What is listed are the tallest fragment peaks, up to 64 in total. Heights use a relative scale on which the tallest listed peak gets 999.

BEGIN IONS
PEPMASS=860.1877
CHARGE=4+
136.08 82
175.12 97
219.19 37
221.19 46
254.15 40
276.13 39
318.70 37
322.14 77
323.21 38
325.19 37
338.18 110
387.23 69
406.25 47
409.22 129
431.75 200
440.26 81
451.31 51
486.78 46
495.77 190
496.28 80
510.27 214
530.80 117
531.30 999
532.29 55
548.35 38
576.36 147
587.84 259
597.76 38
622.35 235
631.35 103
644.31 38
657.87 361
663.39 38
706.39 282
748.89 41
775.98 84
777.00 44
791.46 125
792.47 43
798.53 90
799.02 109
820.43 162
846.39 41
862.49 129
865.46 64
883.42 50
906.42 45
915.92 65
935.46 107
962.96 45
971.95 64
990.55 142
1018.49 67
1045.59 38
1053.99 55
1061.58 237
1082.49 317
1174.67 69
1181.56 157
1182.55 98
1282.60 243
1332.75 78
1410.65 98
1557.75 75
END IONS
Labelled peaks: y1 at 175.12 | y2 at 338.18 | y3 at 409.22 | y4 at 510.27 | y6 at 706.39 | y7 at 820.43 | y8 at 935.46 | y9 at 1082.49 | y10 at 1181.56 | y11 at 1282.60 | y12 at 1410.65 | y13 at 1557.75 | y18(2+) at 971.95 | b3 at 576.36 | b4 at 663.39 | b5 at 791.46 | b6 at 862.49 | b7 at 990.55 | b8 at 1061.58 | b9 at 1174.67 | b11 at 1332.75 | y9-CH4SO at 1018.49 | y17-H2O(2+) at 906.42 | y18-H2O(2+) at 962.96 | FQ internal at 276.13 | SAY internal at 322.14 | immonium Y at 136.08
Call: [iTRAQ8plex]-TGLSQAQALSAYLGGSAFQTVM[Oxidation]DNPVTAYR, 0.99
Matched intensity: 45%; Bonds covered: 21 of 29; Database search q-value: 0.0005; From protein: Mitochondrial carrier (PTTT1_LOCUS53234, A0A8J9X8P5); Species: Phaeodactylum tricornutum; Precursor neutral mass: 3436.722 Da; Order not fixed by the main ion series: T1-L3, S10-A11, L13-A17, P25-V26

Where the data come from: Organism: Phaeodactylum tricornutum. Sample conditions: material: cells. Enzyme used for proteolysis: trypsin. The mass spectrometer was LTQ Orbitrap Velos.